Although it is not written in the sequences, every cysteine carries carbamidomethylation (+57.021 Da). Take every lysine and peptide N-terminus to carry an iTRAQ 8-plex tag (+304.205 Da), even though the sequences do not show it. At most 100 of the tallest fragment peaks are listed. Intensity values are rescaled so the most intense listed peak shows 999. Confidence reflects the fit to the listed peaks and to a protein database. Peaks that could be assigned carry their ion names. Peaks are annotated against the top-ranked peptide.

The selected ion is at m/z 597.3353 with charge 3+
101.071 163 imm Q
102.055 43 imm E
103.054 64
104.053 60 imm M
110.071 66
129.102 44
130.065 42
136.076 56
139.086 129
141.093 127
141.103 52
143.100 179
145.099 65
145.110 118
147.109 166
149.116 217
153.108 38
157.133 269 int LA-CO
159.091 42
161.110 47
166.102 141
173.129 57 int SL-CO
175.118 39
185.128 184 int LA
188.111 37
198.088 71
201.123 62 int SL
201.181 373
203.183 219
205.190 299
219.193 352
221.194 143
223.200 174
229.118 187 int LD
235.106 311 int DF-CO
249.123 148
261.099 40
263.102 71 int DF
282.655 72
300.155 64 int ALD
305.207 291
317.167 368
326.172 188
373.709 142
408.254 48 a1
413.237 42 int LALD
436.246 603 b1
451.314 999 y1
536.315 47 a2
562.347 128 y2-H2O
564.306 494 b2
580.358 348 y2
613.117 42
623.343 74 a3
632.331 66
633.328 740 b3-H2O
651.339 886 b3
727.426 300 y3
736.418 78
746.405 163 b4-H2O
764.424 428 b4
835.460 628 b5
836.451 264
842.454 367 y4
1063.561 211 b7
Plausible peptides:
* MQSLALDFEK - 0.99
Mods: only the fixed ones
Molecular formula: C66[13C]14H132N18[15N]2O23S
Calculated mass: 1788.9905 Da
Precursor error: -3.6 ppm
Matched intensity: 61%
Observed mass: 1788.984 Da
Stretches of unproven order: none

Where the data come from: Enzyme: trypsin. Instrument of acquisition: Q Exactive.